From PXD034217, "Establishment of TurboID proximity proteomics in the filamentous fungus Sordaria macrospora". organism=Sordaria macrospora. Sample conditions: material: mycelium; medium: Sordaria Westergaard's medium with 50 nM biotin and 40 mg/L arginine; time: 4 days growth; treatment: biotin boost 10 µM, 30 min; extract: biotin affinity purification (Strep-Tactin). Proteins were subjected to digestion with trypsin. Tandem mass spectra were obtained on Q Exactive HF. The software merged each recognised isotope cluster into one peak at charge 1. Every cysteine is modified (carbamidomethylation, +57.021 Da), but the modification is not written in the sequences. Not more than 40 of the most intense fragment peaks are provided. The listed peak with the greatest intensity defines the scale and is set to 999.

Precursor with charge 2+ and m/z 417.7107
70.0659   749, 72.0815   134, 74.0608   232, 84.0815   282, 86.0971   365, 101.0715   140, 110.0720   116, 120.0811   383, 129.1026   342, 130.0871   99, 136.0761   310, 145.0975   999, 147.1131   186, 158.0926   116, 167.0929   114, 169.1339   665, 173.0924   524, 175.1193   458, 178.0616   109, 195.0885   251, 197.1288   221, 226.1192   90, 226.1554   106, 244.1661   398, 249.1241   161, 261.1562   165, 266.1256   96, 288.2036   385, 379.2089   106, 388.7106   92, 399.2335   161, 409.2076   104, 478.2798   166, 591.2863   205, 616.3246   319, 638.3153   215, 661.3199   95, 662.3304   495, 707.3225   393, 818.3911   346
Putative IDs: {"TAAS[Formyl]MGIR": "80%"}
Assigned peaks:
70.0659   749 "?", 72.0815   134 "?", 74.0608   232 "a1", 84.0815   282 "?", 86.0971   365 "immonium L/I", 101.0715   140 "?", 110.0720   116 "?", 120.0811   383 "?", 129.1026   342 "?", 130.0871   99 "?", 136.0761   310 "?", 145.0975   999 "a2", 147.1131   186 "?", 158.0926   116 "y1-17", 167.0929   114 "?", 169.1339   665 "?", 173.0924   524 "b2", 175.1193   458 "y1", 178.0616   109 "?", 195.0885   251 "?", 197.1288   221 "?", 226.1192   90 "b3-18", 226.1554   106 "?", 244.1661   398 "?", 249.1241   161 "?", 261.1562   165 "?", 266.1256   96 "?", 288.2036   385 "y2", 379.2089   106 "?", 388.7106   92 "?", 399.2335   161 "?", 409.2076   104 "?", 478.2798   166 "?", 591.2863   205 "?", 616.3246   319 "?", 638.3153   215 "?", 661.3199   95 "?", 662.3304   495 "y6", 707.3225   393 "?", 818.3911   346 "?"